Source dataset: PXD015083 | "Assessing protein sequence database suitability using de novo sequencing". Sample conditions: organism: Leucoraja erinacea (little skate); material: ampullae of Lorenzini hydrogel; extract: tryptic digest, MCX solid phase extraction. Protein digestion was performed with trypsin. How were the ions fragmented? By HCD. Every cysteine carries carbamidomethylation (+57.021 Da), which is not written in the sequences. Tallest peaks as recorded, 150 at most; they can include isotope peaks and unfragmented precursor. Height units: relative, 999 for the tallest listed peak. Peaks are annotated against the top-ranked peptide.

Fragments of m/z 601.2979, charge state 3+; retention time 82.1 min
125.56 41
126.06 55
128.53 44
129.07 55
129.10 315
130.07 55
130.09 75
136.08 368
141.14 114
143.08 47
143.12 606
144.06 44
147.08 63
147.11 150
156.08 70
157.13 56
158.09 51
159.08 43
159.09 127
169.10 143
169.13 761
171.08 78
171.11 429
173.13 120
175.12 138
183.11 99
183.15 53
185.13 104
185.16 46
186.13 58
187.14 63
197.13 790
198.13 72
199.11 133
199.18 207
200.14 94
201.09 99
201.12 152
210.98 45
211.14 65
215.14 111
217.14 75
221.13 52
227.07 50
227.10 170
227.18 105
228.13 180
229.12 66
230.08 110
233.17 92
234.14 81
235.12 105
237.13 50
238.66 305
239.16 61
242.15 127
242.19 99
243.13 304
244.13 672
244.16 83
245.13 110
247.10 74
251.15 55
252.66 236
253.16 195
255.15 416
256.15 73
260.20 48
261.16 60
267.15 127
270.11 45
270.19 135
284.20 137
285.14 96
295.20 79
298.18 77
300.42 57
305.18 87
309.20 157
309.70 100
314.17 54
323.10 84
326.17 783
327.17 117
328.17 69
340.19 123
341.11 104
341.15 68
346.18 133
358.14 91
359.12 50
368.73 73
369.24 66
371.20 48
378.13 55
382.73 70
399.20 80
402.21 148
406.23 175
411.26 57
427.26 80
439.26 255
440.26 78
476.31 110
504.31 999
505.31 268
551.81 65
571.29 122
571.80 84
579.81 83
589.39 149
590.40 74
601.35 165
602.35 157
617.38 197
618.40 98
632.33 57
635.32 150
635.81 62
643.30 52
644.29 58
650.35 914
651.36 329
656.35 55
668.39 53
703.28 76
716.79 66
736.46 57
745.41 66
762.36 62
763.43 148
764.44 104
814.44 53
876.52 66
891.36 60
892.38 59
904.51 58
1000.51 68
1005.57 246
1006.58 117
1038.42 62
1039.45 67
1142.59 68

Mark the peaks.
255.15 [y2]; 402.21 [y3]; 891.36 [y7]; 1038.42 [y8]; 270.19 [b2]; 504.31 [b4]; 252.66 [b4++]; 617.38 [b5]; 309.20 [b5++]; 764.44 [b6]; 382.73 [b6++]; 571.29 [b9++]; 635.32 [b10++]; 237.13 [y2-H2O]; 644.29 [y5-NH3]; 253.16 [b2-NH3]; 175.12 [b3-H2O++]; 476.31 [a4]; 589.39 [a5]; 736.46 [a6]; 256.15 [y2 isotope]; 309.70 [b5++ isotope]; 505.31 [b4 isotope]; 590.40 [a5 isotope]

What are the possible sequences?
1) IRPHIFFDDQMFHV: near certain